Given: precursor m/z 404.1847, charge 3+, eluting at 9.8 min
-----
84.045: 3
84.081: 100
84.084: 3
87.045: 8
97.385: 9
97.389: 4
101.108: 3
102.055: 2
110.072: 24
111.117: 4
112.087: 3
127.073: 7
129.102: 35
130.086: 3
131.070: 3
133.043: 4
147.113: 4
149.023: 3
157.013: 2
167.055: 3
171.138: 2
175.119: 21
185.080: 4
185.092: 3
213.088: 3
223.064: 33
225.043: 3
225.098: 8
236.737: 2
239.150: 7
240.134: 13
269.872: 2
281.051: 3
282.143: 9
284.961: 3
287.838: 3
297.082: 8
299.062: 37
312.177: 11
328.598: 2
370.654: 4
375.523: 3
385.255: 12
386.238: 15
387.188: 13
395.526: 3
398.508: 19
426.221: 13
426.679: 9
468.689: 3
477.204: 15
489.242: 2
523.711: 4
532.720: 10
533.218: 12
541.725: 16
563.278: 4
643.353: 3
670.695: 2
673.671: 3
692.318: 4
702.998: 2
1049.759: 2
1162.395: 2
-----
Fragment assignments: 175.119: y1 +R; 312.177: y2 +H; 426.221: y3 +N; 563.278: y4 +H; 282.143: y4²⁺; 692.318: y5 +E; 426.679: y6²⁺ +C(cam); 477.204: y7²⁺ +T; 541.725: y8²⁺ +E; 468.689: y7-NH3²⁺; 532.720: y8-H2O²⁺; 240.134: b2-H2O; 101.108: a1; 398.508: precursor-NH3³⁺; 84.045: Imm-E-H2O; 84.081: Imm-K-NH3; 102.055: Imm-E; 110.072: Imm-H; 112.087: Imm-R-NH3; 133.043: Imm-C(cam); 533.218: y8-H2O²⁺ iso1
First choice: KETC(cam)EHNHR
Chance of being right: 99%
Elemental formula: C47H75N19O17S | Intensity explained: 51% | Bonds covered: 8 of 8 | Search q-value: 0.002 | Species: Homo sapiens | Observed mass: 1209.532 Da | Cleavage: one end was not made by the enzyme | Stretches of unproven order: none

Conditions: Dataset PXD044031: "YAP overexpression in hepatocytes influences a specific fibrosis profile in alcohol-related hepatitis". The sample was prepared from Homo sapiens. Protease used: trypsin. The spectra come from Q Exactive Plus, and fragmentation was by HCD.